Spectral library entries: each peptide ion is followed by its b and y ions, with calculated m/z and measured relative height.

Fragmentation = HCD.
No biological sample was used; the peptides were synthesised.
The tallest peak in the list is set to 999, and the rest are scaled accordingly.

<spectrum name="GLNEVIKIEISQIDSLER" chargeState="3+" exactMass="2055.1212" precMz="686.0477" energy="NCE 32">
<moz>1430.785 1324.747 1302.690 1189.606 1109.656 1060.563 996.572 947.479 943.515 886.494 867.530 860.447 821.972 772.438 732.389 715.896 626.351 619.305 598.848 513.267 504.278 498.790 417.246 414.198 304.162 285.156 175.119 171.113</moz>
<h>38 29 135 151 75 148 263 441 93 56 105 238 63 127 676 124 103 999 25 151 434 28 60 99 57 91 173 117</h>
<ion>"y12" "b12" "y11" "y10" "b10" "y9" "b9" "y8" "y16 2+" "y15 2+" "b8" "y7" "y14 2+" "y13 2+" "y6" "y12 2+" "b6" "y5" "b11 2+" "b5" "y4" "b9 2+" "y3" "b4" "y2" "b3" "y1" "b2"</ion>
</spectrum>

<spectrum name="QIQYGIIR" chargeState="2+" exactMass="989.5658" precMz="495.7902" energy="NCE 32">
<moz>862.515 749.430 621.372 458.309 401.287 375.219 370.208 311.190 288.203 242.150 175.119</moz>
<h>79 999 825 619 52 9 30 11 197 123 184</h>
<ion>"y7" "y6" "y5" "y4" "y3" "y6 2+" "b3" "y5 2+" "y2" "b2" "y1"</ion>
</spectrum>

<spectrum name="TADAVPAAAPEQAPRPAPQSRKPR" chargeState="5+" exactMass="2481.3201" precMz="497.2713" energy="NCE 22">
<moz>768.389 697.352 675.708 643.357 626.314 619.678 595.999 572.320 555.277 539.969 458.225 359.156 288.119 173.092</moz>
<h>12 108 83 73 77 224 167 999 27 18 110 43 17 31</h>
<ion>"b9" "b8" "y19 3+" "y18 3+" "b7" "y17 3+" "y16 3+" "y15 3+" "b6" "y14 3+" "b5" "b4" "b3" "b2"</ion>
</spectrum>

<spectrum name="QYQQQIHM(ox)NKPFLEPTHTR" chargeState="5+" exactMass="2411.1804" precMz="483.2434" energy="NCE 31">
<moz>1097.574 1000.521 853.453 743.877 740.369 613.338 611.326 601.294 579.635 549.291 548.246 541.940 514.273 500.764 496.254 427.230 420.188 413.226 409.228 370.688 366.529 306.167 292.129 276.167 257.640 207.116 175.119</moz>
<h>58 73 214 44 239 71 999 15 38 276 17 138 209 74 42 53 20 390 44 17 198 399 92 235 12 175 126</h>
<ion>"y9" "y8" "y7" "y12 2+" "y6" "y10 2+" "y5" "b14 3+" "y14 3+" "y9 2+" "b4" "y13 3+" "y4" "y8 2+" "y12 3+" "y7 2+" "b3" "y3" "y10 3+" "y6 2+" "y9 3+" "y5 2+" "b2" "y2" "y4 2+" "y3 2+" "y1"</ion>
</spectrum>

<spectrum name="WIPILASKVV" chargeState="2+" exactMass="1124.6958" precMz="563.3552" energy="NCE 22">
<moz>1008.624 939.624 909.556 826.540 781.461 729.487 694.429 623.392 616.403 510.307 504.816 503.319 470.315 455.281 432.282 413.773 397.223 345.250 300.171 217.155 118.086</moz>
<h>17 2 18 454 4 8 7 9 34 8 44 26 6 23 13 999 7 6 415 27 26</h>
<ion>"b9" "y9" "b8" "y8" "b7" "y7" "b6" "b5" "y6" "b4" "b9 2+" "y5" "y9 2+" "b8 2+" "y4" "y8 2+" "b3" "y3" "b2" "y2" "y1"</ion>
</spectrum>

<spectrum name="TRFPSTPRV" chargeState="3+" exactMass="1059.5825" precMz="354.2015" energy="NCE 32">
<moz>656.373 589.309 559.320 502.277 480.275 472.288 405.224 371.240 274.187 258.156 251.642 203.116 186.124 118.086</moz>
<h>16 143 172 8 11 195 801 999 73 769 7 29 91 69</h>
<ion>"y6" "b5" "y5" "b4" "y8 2+" "y4" "b3" "y3" "y2" "b2" "b4 2+" "b3 2+" "y3 2+" "y1"</ion>
</spectrum>

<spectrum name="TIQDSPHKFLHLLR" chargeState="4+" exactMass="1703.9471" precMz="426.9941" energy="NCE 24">
<moz>798.498 745.915 681.886 651.430 624.372 580.856 538.346 535.307 532.330 497.612 463.800 454.926 416.584 401.287 399.753 387.573 355.222 326.219 269.677 215.139 175.119</moz>
<h>100 42 190 33 180 114 216 198 165 999 43 164 192 147 47 116 56 40 39 252 31</h>
<ion>"y6" "y12 2+" "y11 2+" "y5" "y10 2+" "y9 2+" "y4" "y13 3+" "y8 2+" "y12 3+" "y7 2+" "y11 3+" "y10 3+" "y3" "y6 2+" "y9 3+" "y8 3+" "y5 2+" "y4 2+" "b2" "y1"</ion>
</spectrum>

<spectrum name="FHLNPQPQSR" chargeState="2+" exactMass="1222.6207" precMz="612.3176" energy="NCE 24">
<moz>939.501 826.417 737.373 712.374 615.321 609.314 538.783 512.262 487.262 398.219 356.690 285.135 262.151 175.119</moz>
<h>999 675 115 899 38 13 281 455 202 516 11 896 11 17</h>
<ion>"y8" "y7" "b6" "y6" "y5" "b5" "y9 2+" "b4" "y4" "b3" "y6 2+" "b2" "y2" "y1"</ion>
</spectrum>

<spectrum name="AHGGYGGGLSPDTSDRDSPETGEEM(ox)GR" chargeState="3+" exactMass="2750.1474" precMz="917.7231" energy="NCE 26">
<moz>1379.586 1372.576 1272.033 1243.522 1215.011 1186.997 1133.480 1122.475 1108.458 1104.969 1076.458 1069.470 1047.948 1021.425 991.406 978.920 947.890 899.363 865.872 857.390 841.850 822.356 795.330 791.326 770.358 764.842 747.810 694.282 690.296 657.274 600.253 543.231 511.216 508.218 486.210 379.176 323.146 266.125 232.140 209.103 175.119</moz>
<h>7 17 499 84 51 15 180 7 47 57 35 41 17 19 81 25 109 10 23 62 187 56 32 12 63 6 5 11 94 23 36 66 7 25 182 27 101 169 7 999 8</h>
<ion>"y12" "b15" "y25 2+" "y24 2+" "y23 2+" "b24 2+" "y22 2+" "b23 2+" "y10" "y21 2+" "y20 2+" "b12" "y19 2+" "y9" "y18 2+" "b20 2+" "y17 2+" "y16 2+" "b18 2+" "b10" "y15 2+" "b17 2+" "y7" "y14 2+" "b9" "b16 2+" "y13 2+" "y6" "y12 2+" "b8" "b7" "b6" "y9 2+" "y4" "b5" "y3" "b4" "b3" "y2" "b2" "y1"</ion>
</spectrum>

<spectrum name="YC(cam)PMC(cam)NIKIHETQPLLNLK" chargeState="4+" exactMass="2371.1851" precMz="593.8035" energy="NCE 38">
<moz>1305.753 1192.668 1055.609 976.526 926.567 911.006 697.461 600.408 596.838 487.324 374.240 349.234 324.101 260.197 244.166 147.113</moz>
<h>35 186 92 38 169 88 999 156 121 427 537 174 564 498 41 756</h>
<ion>"y11" "y10" "y9" "y16 2+" "y8" "y15 2+" "y6" "y5" "y10 2+" "y4" "y3" "y6 2+" "b2" "y2" "y4 2+" "y1"</ion>
</spectrum>

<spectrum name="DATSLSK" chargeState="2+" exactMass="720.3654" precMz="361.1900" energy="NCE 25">
<moz>606.346 535.309 434.261 347.229 234.145 187.071 147.113</moz>
<h>32 999 323 150 272 263 667</h>
<ion>"y6" "y5" "y4" "y3" "y2" "b2" "y1"</ion>
</spectrum>